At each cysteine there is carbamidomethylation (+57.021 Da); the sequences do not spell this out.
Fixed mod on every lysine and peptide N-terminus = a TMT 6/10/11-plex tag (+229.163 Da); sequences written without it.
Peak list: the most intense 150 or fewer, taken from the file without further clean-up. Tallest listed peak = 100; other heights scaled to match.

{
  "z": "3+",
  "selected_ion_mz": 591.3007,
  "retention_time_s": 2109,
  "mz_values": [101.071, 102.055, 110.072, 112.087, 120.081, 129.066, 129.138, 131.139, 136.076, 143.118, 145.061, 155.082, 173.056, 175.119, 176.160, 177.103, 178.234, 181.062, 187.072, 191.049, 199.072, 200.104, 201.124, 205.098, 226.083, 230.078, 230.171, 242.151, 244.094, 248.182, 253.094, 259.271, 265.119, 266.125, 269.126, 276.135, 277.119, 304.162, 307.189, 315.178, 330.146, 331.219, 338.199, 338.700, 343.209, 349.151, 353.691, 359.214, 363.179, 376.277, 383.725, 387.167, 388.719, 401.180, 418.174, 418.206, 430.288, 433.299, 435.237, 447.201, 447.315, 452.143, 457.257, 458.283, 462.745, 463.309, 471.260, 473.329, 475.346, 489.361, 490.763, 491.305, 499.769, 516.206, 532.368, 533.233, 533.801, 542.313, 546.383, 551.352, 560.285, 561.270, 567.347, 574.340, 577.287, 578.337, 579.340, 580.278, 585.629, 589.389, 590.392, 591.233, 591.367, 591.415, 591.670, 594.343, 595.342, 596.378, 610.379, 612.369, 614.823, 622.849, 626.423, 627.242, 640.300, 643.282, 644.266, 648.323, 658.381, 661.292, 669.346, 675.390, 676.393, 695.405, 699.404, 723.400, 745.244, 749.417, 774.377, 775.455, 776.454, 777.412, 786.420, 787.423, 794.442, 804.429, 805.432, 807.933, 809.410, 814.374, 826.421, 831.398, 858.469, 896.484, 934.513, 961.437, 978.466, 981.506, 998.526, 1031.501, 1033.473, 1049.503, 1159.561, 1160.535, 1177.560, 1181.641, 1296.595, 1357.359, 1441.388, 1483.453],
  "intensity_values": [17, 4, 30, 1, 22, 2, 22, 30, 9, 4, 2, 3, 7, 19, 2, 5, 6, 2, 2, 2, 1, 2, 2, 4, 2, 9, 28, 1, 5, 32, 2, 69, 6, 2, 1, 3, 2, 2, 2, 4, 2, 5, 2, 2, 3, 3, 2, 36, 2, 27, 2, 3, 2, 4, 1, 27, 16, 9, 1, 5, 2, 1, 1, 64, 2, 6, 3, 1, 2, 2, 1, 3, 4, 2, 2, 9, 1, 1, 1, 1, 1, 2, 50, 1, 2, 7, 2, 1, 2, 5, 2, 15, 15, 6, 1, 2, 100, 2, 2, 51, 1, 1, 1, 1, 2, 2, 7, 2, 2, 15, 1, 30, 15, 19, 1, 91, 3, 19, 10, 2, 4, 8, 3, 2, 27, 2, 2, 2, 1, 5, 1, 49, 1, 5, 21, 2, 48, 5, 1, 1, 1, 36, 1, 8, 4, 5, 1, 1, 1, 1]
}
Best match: EVHQAFGLQDNER
Confidence: 99%
Alternative assignments: none found
Mods: only the fixed ones
Calculated monoisotopic mass: 1770.8852 Da
Precursor mass error: -2.8 ppm
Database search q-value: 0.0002
Protein's organism: Bacillus subtilis
Neutral mass: 1770.880 Da
Order taken from the database: none
Interpreted peaks: 101.071 Imm-Q, 102.055 Imm-E, 110.072 Imm-H, 112.087 Imm-R-17, 120.081 Imm-F, 129.138 tag reporter, 131.139 tag reporter, 175.119 y1, 177.103 internal FG-28, 200.104 internal QA, 205.098 internal FG, 230.078 internal DN, 230.171 intact tag, 242.151 internal LQ, 244.094 internal QD, 266.125 internal HQ, 276.135 internal AFG, 304.162 y2, 331.219 a1, 353.691 b4-17^2, 359.214 b1, 388.719 b5-18^2, 401.180 y3-17, 418.206 y3, 430.288 a2, 458.283 b2, 462.745 b6-17^2, 471.260 b6^2, 490.763 b7-18^2, 499.769 b7^2, 516.206 y4-17, 533.233 y4, 567.347 a3, 580.278 y10-18^2, 585.629 precursor-17^3, 595.342 b3, 643.282 y5-18, 644.266 y5-17, 661.292 y5, 669.346 b10-17^2, 695.405 a4, 723.400 b4, 774.377 y6, 777.412 b5-17, 794.442 b5, 814.374 y7-17, 831.398 y7, 961.437 y8-17, 978.466 y8, 981.506 b7-17, 998.526 b7, 1031.501 y9-18, 1049.503 y9, 1159.561 y10-18, 1160.535 y10-17, 1177.560 y10

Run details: The biological source of the sample is Bacillus subtilis PY79. Recorded for this sample: strain: PY79; material: mature spores; extract: high pH reversed-phase peptide fraction; fraction: 1. The proteins were cleaved with trypsin. Acquired on Orbitrap Fusion.